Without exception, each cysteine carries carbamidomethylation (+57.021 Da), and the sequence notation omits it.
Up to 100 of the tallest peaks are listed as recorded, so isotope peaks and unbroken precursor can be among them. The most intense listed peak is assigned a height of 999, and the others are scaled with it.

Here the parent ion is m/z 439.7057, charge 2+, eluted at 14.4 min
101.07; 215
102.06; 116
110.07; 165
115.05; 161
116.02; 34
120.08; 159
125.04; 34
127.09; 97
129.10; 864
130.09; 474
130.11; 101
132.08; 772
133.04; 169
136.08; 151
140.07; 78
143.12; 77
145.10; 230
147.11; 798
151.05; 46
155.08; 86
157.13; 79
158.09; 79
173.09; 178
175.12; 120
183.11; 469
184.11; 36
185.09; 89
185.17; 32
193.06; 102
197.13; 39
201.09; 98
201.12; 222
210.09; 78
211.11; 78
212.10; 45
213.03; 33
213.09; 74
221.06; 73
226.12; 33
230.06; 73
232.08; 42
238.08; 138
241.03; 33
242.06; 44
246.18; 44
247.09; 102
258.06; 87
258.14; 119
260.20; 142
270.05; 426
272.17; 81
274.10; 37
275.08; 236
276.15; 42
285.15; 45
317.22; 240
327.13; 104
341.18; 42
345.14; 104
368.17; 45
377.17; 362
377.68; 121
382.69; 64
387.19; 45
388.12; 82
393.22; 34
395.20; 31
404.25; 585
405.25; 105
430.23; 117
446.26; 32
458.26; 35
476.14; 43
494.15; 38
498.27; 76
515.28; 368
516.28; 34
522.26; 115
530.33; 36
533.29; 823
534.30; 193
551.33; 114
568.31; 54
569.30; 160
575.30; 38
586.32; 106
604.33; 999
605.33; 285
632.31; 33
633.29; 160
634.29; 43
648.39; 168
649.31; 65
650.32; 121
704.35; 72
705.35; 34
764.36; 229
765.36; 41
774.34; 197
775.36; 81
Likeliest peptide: NCAESGIK (almost certain)
PTMs: only the fixed ones
Intensity explained: 49%
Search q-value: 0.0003
Neutral mass: 877.397 Da
Order taken from the database: none
Labelled peaks:
- y6, 604.33
- y1-H2O, 129.10
- y5, 533.29
- y1, 147.11
- y4, 404.25
- y1-NH3, 130.09
- y5-H2O, 515.28
- y6 iso1, 605.33
- y3, 317.22
- b2, 275.08
- y7, 764.36
- y5 iso1, 534.30
- imm(C(cam)), 133.04
- y2, 260.20
- y5-H2O(2+), 258.14
- imm(E), 102.06
- y6-H2O, 586.32
- y4 iso1, 405.25
- int AESG, 345.14
- a2, 247.09
- y1-H2O iso1, 130.11
- b2-NH3, 258.06
- y7(2+), 382.69
- int ESGI, 387.19
- y7 iso1, 765.36
- int ESG, 274.10
- y5-H2O iso1, 516.28

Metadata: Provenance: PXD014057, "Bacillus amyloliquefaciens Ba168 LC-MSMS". Biological source: Bacillus amyloliquefaciens. Sample conditions: strain: Ba168 (CGMCC 6462); material: culture supernatant proteins; medium: inorganic nitrogen medium (glucose, ammonium sulfate); time: 72 h; extract: ammonium sulfate precipitate, tryptic digest. Enzyme: trypsin. Data were collected on Q Exactive.